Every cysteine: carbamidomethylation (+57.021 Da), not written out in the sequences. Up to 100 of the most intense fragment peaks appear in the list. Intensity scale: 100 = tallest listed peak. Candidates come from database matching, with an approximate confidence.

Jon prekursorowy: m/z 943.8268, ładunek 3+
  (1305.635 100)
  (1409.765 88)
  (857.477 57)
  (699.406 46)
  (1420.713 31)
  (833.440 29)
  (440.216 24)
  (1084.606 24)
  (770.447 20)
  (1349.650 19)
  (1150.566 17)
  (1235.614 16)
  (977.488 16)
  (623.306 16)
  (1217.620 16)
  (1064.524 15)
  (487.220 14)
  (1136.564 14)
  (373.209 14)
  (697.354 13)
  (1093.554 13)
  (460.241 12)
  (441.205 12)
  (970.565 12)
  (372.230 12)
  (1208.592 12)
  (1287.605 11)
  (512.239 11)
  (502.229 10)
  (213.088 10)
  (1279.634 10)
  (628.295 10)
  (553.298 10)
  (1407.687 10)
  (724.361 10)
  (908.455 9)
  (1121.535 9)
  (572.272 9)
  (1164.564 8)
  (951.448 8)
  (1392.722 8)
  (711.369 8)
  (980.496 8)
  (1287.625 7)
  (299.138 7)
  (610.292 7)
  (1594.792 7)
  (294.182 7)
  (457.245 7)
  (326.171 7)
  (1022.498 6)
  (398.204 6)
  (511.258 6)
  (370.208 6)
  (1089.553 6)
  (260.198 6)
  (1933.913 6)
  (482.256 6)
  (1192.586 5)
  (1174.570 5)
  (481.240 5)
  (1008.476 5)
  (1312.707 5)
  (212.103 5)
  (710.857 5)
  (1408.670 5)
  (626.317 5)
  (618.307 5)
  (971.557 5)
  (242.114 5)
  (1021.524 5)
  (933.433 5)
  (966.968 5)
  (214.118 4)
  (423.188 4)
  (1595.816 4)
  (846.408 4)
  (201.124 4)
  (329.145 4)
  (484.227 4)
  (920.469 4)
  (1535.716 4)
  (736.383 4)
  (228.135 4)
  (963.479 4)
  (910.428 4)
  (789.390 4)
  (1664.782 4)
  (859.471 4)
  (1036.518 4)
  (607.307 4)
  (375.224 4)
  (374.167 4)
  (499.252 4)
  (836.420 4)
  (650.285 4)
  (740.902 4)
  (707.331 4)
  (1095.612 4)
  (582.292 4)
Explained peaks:
| m/z | ion |
|---|---|
| 260.20 | y2 |
| 326.17 | internal-PDL |
| 329.15 | internal-DVN |
| 370.21 | a4 |
| 375.22 | y3 |
| 398.20 | b4 |
| 440.22 | internal-PNLD |
| 512.24 | internal-PDLDA |
| 553.30 | internal-PDLNL |
| 626.32 | b6 |
| 697.35 | b7 |
| 699.41 | y6 |
| 710.86 | b14^2 |
| 740.90 | y14^2 |
| 770.45 | y7 |
| 857.48 | y8 |
| 908.46 | b9 |
| 970.57 | y9 |
| 1021.52 | b10 |
| 1084.61 | y10 |
| 1136.56 | b11 |
| 1217.62 | b12-H2O |
| 1235.61 | b12 |
| 1312.71 | y12 |
| 1349.65 | b13 |
| 1392.72 | y13-NH3 |
| 1409.77 | y13 |
| 1420.71 | b14 |
Peptide: GKPDLDAPNLDVNAPDLNLSAPNLDIK
Est. probability: 0.99
Mods: none; Monoisotopic mass: 2828.4556 Da; Precursor mass error: +1.0 ppm; Share of listed intensity explained: 43%; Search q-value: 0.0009; Source protein: Neuroblast differentiation-associated protein AHNAK (si:ch211-125o16.4, A0A8M2B557); Organism: Danio rerio; Observed mass: 2828.459 Da; Residues whose order the peaks leave open: G1-D4, L5-D6, P8-N9, D16-L17, P22-L24, I26-K27

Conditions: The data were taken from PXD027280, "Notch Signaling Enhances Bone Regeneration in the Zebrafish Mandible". Organism of origin: Danio rerio. Homogenized mandible tissue protein (200 µg) digested by FASP with LysC and trypsin, C18 desalted; nanoUPLC 180 min reversed-phase gradient on Q Exactive HF, positive ESI, Top15 data-dependent HCD. Recorded for this sample: material: regenerating mandible tissue. Protein cleavage by trypsin. MS/MS acquired on Q Exactive HF. Multiply charged fragments may be listed at their singly charged m/z, since the data were charge-deconvoluted.